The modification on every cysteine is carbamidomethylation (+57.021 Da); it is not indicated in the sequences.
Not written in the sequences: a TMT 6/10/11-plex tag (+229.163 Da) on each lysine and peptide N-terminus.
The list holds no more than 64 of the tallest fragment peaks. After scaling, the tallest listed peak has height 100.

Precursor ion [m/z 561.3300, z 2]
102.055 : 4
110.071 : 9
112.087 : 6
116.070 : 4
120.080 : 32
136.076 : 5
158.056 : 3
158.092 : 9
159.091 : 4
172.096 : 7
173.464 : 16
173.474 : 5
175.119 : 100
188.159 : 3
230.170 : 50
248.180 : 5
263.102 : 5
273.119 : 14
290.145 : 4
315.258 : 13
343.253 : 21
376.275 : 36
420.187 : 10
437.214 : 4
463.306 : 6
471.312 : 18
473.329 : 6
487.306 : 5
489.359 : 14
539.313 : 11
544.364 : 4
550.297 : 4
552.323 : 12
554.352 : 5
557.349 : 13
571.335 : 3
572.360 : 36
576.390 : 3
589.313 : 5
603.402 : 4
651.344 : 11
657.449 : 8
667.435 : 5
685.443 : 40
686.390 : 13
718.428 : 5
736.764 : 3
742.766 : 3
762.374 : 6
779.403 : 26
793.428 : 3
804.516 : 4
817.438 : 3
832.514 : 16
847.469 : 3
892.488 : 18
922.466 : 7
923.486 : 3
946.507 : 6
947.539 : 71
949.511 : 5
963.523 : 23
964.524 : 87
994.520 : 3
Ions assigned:
m/z 175.119: y1
m/z 290.145: y2
m/z 437.214: y3
m/z 550.297: y4
m/z 651.344: y5
m/z 779.403: y6
m/z 343.253: b1
m/z 471.312: b2
m/z 572.360: b3
m/z 685.443: b4
m/z 832.514: b5
m/z 947.539: b6
m/z 158.092: y1-NH3
m/z 273.119: y2-NH3
m/z 420.187: y3-NH3
m/z 762.374: y6-NH3
m/z 554.352: b3-H2O
m/z 667.435: b4-H2O
m/z 315.258: a1
m/z 544.364: a3
m/z 657.449: a4
m/z 804.516: a5
m/z 552.323: precursor-H2O++
m/z 263.102: internal FD
m/z 112.087: Imm-R-NH3
m/z 120.080: Imm-F
m/z 230.170: intact tag
Candidate: LQTLFDR
P(correct): 0.99
Other possibilities: none found
Modified residues: only the fixed ones; Molecular formula: C48[13C]4H85N12[15N]O14; Intensity explained: 60%; Backbone bonds with an ion: 6 of 6; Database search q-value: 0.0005; Protein match: Dynein heavy chain, cytoplasmic (CTHT_0038920, G0S3U5); Species: Chaetomium thermophilum; Stretches of unproven order: none

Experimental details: The sample was prepared from Thermochaetoides thermophila. Recorded for this sample: strain: CGMCC 3.17990; material: mycelium; medium: CCM medium; time: 3 days growth; temperature: 30, 50 and 55 °C mixed in one TMT set; fraction: 2. Protease used: trypsin. Spectra from Q Exactive Plus, fragmentation method HCD.